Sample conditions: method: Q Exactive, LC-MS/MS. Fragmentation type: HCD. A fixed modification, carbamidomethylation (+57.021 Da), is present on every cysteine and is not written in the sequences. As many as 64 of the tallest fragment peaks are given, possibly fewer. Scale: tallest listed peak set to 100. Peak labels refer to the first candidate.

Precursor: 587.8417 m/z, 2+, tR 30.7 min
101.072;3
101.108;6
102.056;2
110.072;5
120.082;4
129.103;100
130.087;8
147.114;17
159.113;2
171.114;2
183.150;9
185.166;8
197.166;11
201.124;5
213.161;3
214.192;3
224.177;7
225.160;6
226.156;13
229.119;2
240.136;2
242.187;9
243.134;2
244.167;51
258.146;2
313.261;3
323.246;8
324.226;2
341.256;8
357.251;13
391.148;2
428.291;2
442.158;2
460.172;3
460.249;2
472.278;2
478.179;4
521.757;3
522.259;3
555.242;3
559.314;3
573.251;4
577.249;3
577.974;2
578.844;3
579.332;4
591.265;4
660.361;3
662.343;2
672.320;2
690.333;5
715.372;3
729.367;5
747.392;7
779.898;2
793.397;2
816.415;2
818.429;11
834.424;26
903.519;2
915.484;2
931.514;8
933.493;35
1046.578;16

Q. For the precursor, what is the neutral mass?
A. 1173.669 Da; that is (m/z − 1.00728) times 2.

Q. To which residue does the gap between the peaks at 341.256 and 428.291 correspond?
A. Subtraction gives 87.035, which matches the residue mass of serine (S) (87.032).

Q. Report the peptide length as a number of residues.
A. The peptide has 11 residues.

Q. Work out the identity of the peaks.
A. 147.114 -> y1 +K, 244.167 -> y2 +P, 357.251 -> y3 +L, 472.278 -> y4 +D, 559.314 -> y5 +S, 660.361 -> y6 +T, 747.392 -> y7 +S, 834.424 -> y8 +S, 933.493 -> y9 +V, 1046.578 -> y10 +L, 242.187 -> b2 +KL, 341.256 -> b3 +V, 428.291 -> b4 +S, 818.429 -> b8, 931.514 -> b9 +L, 129.103 -> y1-H2O, 130.087 -> y1-NH3, 226.156 -> y2-H2O, 816.415 -> y8-H2O, 915.484 -> y9-H2O, 224.177 -> b2-H2O, 225.160 -> b2-NH3, 323.246 -> b3-H2O, 324.226 -> b3-NH3, 101.108 -> a1, 214.192 -> a2, 313.261 -> a3, 903.519 -> a9, 579.332 -> p-NH3²⁺, 185.166 -> internal LV-CO, 201.124 -> internal DL-CO, 213.161 -> internal LV, 229.119 -> internal DL, 391.148 -> internal STSD

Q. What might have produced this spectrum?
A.
1) KLVSSTSDLPK (very strong, 99%)

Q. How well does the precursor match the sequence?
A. That is an error of +7.1 ppm, since the calculated m/z is 587.8375.

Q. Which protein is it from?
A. Hydroxymethylglutaryl-CoA synthase, mitochondrial (HMGCS2, P54868), residues 437 to 447.

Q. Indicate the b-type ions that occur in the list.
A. b2, b3, b4, b8 and b9.

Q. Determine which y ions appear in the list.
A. y1, y2, y3, y4, y5, y6, y7, y8, y9 and y10.